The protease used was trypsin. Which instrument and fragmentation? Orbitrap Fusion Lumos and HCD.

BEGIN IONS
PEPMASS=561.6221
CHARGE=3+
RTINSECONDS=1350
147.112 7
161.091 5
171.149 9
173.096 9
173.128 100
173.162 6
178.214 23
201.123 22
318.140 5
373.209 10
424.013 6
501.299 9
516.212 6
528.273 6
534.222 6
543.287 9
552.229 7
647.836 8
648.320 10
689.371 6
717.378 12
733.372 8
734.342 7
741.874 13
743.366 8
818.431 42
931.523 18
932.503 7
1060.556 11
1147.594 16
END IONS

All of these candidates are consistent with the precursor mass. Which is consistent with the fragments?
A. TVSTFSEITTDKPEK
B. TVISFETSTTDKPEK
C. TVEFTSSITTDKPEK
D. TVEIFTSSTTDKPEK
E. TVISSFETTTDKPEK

Pick A, TVSTFSEITTDKPEK.

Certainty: 99%
Ion assignments:
a2	173.128
y7	818.431
b2	201.123
y8	931.523
y10	1147.594
y13(2+)	741.874
y6	717.378
y9	1060.556
y3	373.209
y4	501.299
y11(2+)	647.836
y1	147.112
b7-H2O	734.342